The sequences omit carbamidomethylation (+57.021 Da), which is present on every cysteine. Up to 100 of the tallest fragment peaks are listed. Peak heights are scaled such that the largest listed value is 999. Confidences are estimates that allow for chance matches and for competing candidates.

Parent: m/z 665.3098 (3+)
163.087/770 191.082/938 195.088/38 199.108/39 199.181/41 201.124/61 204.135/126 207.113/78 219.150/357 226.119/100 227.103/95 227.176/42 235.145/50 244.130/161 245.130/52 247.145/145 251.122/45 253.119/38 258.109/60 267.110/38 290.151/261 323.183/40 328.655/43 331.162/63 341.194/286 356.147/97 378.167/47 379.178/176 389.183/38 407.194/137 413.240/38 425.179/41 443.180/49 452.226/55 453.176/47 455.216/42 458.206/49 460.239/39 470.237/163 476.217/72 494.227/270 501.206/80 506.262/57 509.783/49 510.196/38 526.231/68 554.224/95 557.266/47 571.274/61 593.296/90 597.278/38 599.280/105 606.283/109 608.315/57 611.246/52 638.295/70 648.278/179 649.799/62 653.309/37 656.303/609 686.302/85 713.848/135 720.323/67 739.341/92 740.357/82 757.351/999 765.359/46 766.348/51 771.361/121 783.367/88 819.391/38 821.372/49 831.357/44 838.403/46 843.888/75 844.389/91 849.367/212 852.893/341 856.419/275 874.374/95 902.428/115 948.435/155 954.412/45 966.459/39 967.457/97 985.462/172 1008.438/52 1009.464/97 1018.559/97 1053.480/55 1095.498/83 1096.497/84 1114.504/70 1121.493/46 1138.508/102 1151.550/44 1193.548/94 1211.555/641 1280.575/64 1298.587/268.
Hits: {"(+43.01)-FVYDKSPEEVTGEEHGK": "good"}
Monoisotopic mass: 1992.9065 Da
Precursor error: +0.5 ppm
Cleavages seen: 15 of 16
Precursor neutral mass: 1992.908 Da
Order taken from the database: G16-K17
Matched peaks:
204.14,y(2)
341.19,y(3)
470.24,y(4)
599.28,y(5)
656.30,y(6)
328.66,y(6)^2
757.35,y(7)
379.18,y(7)^2
856.42,y(8)
985.46,y(9)
1114.50,y(10)
1211.56,y(11)
606.28,y(11)^2
1298.59,y(12)
649.80,y(12)^2
713.85,y(13)^2
771.36,y(14)^2
852.89,y(15)^2
902.43,y(16)^2
191.08,b(1)
290.15,b(2)
783.37,b(6)
1009.46,b(8)
1138.51,b(9)
323.18,y(3)-H2O
452.23,y(4)-H2O
638.30,y(6)-H2O
739.34,y(7)-H2O
838.40,y(8)-H2O
967.46,y(9)-H2O
1096.50,y(10)-H2O
1193.55,y(11)-H2O
597.28,y(11)-H2O^2
1280.58,y(12)-H2O
843.89,y(15)-H2O^2
765.36,b(6)-H2O
766.35,b(6)-NH3
1121.49,b(9)-NH3
163.09,a(1)
195.09,internal-HG
199.11,internal-PE-CO
201.12,internal-VT
227.10,internal-PE
244.13,internal-DK
267.11,internal-EH
331.16,internal-DKS
356.15,internal-PEE
378.17,internal-VYD
407.19,internal-YDK
443.18,internal-SPEE
453.18,internal-GEEH
455.22,internal-PEEV
494.23,internal-YDKS
506.26,internal-VYDK
844.39,y(15)-H2O^2 iso1

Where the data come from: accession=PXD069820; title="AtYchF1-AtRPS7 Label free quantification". The sample is from Arabidopsis thaliana. Sample conditions: material: whole seedlings; time: 11 days old. The enzyme used for digestion was trypsin. MS instrument: Orbitrap Fusion Lumos | fragmentation: HCD.